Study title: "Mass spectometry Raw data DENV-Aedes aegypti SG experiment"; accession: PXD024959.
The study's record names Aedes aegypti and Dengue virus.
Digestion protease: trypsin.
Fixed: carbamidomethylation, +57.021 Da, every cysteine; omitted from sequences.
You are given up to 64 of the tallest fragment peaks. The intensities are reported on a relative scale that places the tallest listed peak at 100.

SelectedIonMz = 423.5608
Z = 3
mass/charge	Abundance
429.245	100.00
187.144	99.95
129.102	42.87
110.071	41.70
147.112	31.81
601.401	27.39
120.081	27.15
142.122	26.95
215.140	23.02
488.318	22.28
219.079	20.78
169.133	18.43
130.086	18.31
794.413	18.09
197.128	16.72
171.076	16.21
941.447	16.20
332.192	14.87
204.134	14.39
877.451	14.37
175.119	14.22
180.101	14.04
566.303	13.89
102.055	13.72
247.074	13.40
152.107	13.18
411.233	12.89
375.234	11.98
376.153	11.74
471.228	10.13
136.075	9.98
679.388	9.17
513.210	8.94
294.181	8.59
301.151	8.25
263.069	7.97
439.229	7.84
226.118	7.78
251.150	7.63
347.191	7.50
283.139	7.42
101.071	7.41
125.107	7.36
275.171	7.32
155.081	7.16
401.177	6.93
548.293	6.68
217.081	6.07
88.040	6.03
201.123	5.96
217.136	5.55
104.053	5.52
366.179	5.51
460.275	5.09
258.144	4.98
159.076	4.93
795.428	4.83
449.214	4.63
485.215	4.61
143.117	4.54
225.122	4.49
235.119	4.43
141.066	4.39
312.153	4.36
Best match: LTIM(ox)DLHPGAGK (0.99)
Formula: C55H93N15O17S
Explained intensity: 61%
Backbone bonds with an ion: 10 of 11
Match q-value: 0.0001
Precursor neutral mass: 1267.661 Da
Residues whose order the peaks leave open: L1-T2
Peak labels: Imm-D at 88.040; Imm-M at 104.053; Imm-H at 110.071; y1-H2O at 129.102; y1-NH3 at 130.086; y1 at 147.112; internal PG at 155.081; a2 at 187.144; b2-H2O at 197.128; y2 at 204.134; b2 at 215.140; internal PGA at 226.118; internal HP at 235.119; internal LH at 251.150; y3-NH3 at 258.144; internal M(ox)D at 263.069; y3 at 275.171; internal PGAG at 283.139; y4 at 332.192; internal DLH at 366.179; internal IM(ox)D at 376.153; y5 at 429.245; y9-CH4SO++ at 439.229; y9++ at 471.228; internal M(ox)DLH at 513.210; y6 at 566.303; y7 at 679.388; y8 at 794.413; y9-CH4SO at 877.451; y9 at 941.447